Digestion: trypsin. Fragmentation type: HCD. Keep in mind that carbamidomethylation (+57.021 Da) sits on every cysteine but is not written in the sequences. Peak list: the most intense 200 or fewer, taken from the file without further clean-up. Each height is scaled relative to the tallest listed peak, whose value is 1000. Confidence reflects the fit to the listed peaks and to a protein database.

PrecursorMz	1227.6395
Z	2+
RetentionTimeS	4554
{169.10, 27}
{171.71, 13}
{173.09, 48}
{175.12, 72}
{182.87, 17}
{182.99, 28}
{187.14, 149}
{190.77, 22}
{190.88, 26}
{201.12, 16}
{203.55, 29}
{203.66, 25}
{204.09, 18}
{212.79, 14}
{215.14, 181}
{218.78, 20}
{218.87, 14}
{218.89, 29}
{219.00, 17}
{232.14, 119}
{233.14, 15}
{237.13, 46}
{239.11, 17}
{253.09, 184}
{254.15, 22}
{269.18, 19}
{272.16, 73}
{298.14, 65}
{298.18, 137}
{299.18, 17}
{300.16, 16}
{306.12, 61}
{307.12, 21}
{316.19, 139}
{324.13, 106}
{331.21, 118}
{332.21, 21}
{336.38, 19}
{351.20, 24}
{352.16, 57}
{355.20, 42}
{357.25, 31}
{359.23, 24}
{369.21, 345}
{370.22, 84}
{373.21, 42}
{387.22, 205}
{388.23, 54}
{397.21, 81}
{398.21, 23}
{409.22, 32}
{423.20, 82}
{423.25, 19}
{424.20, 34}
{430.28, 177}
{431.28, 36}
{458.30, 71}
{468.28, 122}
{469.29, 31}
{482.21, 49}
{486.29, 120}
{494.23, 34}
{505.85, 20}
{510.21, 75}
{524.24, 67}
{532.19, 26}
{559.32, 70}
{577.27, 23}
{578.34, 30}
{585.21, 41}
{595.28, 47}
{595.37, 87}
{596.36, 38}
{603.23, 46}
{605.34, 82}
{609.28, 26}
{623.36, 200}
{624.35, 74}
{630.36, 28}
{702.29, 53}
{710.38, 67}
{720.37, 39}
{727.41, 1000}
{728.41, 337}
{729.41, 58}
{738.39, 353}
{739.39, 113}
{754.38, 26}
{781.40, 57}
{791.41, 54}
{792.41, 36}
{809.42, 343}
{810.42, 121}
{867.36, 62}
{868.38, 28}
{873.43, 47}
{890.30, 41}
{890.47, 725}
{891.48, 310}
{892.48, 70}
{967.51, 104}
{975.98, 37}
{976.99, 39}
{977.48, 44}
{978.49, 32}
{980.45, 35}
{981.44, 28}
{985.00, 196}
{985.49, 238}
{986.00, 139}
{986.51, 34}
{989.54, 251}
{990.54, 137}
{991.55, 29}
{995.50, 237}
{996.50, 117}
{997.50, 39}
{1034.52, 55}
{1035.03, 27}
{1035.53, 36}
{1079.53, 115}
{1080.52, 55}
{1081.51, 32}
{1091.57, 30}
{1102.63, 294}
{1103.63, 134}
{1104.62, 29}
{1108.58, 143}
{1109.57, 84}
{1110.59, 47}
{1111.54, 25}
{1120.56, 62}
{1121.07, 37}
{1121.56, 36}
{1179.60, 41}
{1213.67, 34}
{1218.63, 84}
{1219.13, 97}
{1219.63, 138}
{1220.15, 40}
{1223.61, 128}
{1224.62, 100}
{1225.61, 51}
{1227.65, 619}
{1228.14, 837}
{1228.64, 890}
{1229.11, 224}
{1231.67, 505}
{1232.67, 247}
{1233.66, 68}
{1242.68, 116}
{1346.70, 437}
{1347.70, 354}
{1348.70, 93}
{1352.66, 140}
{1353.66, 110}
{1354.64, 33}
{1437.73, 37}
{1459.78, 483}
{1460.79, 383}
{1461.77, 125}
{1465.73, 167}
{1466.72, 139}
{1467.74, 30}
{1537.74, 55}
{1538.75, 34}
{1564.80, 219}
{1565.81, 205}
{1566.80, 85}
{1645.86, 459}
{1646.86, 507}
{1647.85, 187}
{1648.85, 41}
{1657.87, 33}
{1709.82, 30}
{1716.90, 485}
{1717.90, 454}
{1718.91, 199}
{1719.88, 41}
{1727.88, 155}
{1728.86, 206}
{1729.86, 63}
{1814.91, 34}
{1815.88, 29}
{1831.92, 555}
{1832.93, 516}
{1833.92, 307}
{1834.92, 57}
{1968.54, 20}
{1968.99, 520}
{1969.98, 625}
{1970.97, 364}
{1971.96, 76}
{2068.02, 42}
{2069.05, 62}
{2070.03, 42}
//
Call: TLTAVHDAWLDELVYPAEVVGR
Chance of being right: 99%
Formula: C112H172N28O34 | Calculated monoisotopic mass: 2453.2591 Da | Intensity explained: 71% | Precursor neutral mass: 2453.264 Da | Order not fixed by the main ion series: T1-L2
Assignments: 727.41: y7; 890.47: y8; 1831.92: y16; 1968.99: y17; 1832.93: y16 M+1; 1646.86: y14 M+1; 1231.67: y11; 1716.90: y15; 1459.78: y13; 1645.86: y14; 1717.90: y15 M+1; 1346.70: y12; 1460.79: y13 M+1; 1347.70: y12 M+1; 738.39: b7; 369.21: b4-H2O; 809.42: b8; 728.41: y7 M+1; 891.48: y8 M+1; 1833.92: y16 M+2; 1102.63: y10; 989.54: y9; 1232.67: y11 M+1; 985.49: y17^2+ M+1; 995.50: b9; 1564.80: b14; 387.22: b4; 1565.81: b14 M+1; 1718.91: y15 M+2; 985.00: y17^2+; 1647.85: y14 M+2; 253.09: int HD; 215.14: b2; 430.28: y4; 1465.73: b13; 1727.88: b15; 187.14: a2; 1108.58: b10; 1352.66: b12; 986.00: y17^2+ M+2; 316.19: b3; 1219.63: precursor-H2O^2+ M+2; 298.18: b3-H2O; 990.54: y9 M+1; 1103.63: y10 M+1; 1223.61: b11; 468.28: b5-H2O; 810.42: b8 M+1; 486.29: b5; 232.14: y2; 331.21: y3; 996.50: b9 M+1; 739.39: b7 M+1; 1353.66: b12 M+1; 324.13: int HDA; 967.51: a9; 1224.62: b11 M+1; 1219.13: precursor-H2O^2+ M+1; 1348.70: y12 M+2; 1566.80: b14 M+2; 1218.63: precursor-H2O^2+; 370.22: b4-H2O M+1; 1109.57: b10 M+1; 423.20: int AVHD; 605.34: b6-H2O; 397.21: int PAEV; 510.21: int HDAW; 272.16: int TAV; 175.12: y1; 458.30: a5; 892.48: y8 M+2; 559.32: y5; 1233.66: y11 M+2; 298.14: int PAE; 1120.56: y20^2+; 729.41: y7 M+2; 1834.92: y16 M+3; 352.16: int VHD; 1034.52: y18^2+; 388.23: b4 M+1; 791.41: b8-H2O; 1225.61: b11 M+2; 173.09: int TA; 237.13: int VH; 1648.85: y14 M+3; 997.50: b9 M+2; 720.37: b7-H2O; 1121.07: y20^2+ M+1; 792.41: b8-H2O M+1; 1121.56: y20^2+ M+2; 1814.91: y16-NH3; 1213.67: y11-H2O; 424.20: int AVHD M+1; 409.22: int TAVH; 469.29: b5-H2O M+1; 991.55: y9 M+2; 630.36: y6; 169.10: int PA; 359.23: a4; 398.21: int PAEV M+1; 254.15: int TAV-H2O; 332.21: y3 M+1; 299.18: b3-H2O M+1; 300.16: int AEV; 233.14: y2 M+1